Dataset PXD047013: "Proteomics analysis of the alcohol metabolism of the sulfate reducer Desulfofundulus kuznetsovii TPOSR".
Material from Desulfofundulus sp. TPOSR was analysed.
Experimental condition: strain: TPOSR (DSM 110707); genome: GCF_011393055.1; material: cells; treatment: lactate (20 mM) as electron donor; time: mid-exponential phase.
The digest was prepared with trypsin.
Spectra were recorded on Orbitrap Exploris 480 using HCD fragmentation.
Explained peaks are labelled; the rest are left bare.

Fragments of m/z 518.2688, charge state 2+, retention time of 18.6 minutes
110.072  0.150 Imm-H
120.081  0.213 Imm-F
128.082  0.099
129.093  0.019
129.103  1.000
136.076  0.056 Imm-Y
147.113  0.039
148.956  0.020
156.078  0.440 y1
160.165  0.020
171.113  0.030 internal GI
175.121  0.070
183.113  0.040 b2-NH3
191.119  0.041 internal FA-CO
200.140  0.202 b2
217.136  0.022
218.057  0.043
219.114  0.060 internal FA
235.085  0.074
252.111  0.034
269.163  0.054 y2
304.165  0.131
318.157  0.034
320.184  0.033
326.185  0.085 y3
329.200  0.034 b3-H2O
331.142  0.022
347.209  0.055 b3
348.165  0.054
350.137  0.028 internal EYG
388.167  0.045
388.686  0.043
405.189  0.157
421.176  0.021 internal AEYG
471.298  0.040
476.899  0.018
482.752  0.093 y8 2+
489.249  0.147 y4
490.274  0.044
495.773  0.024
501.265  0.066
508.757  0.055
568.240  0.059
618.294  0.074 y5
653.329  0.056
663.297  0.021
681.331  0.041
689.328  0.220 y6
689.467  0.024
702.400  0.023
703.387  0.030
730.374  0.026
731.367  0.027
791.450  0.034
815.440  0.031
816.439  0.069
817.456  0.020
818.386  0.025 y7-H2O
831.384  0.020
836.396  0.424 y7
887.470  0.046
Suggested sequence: AKFAEYGIH
Chance of being right: 0.99
PTMs: none; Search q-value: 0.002; Measured neutral mass: 1034.523 Da; Termini: one end was not made by the enzyme